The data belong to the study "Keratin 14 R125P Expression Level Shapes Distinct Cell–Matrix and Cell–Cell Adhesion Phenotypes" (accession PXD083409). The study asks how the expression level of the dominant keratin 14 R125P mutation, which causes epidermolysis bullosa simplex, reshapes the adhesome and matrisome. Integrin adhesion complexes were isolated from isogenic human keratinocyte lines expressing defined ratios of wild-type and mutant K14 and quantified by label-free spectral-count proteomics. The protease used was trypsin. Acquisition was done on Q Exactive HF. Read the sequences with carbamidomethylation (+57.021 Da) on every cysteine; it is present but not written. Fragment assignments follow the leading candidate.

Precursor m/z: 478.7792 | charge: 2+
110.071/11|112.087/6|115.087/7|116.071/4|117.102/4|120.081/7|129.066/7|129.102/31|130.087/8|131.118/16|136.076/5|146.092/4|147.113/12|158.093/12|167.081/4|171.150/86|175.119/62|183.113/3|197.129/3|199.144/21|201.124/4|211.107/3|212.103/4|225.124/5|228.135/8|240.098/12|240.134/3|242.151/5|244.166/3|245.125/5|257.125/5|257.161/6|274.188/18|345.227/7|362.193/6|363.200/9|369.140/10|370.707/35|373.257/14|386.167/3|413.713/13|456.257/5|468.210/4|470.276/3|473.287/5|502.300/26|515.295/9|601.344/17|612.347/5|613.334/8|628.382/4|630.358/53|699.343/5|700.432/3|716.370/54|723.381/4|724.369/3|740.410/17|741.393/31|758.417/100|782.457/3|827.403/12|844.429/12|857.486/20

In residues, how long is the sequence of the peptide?
Length: 8 residues.

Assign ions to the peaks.
112.087,immonium R-17
158.093,y1-17
171.150,a2
175.119,y1
199.144,b2
228.135,internal VQ
257.125,internal QQ
257.161,y2-17
274.188,y2
370.707,y6-18^2+
373.257,y3
386.167,internal QQE
502.300,y4
612.347,y5-18
613.334,y5-17
630.358,y5
740.410,y6-18
741.393,y6-17
758.417,y6
857.486,y7

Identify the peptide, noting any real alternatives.
VVQQEVVR, probability 0.99

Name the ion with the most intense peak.
The peak at m/z 758.417 is y6: the last 6 residues (QQEVVR), charge 1+.

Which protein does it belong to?
Periplakin (PPL, O60437), residues 1350 to 1357.

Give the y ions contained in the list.
y1, y2, y3, y4, y5, y6 and y7.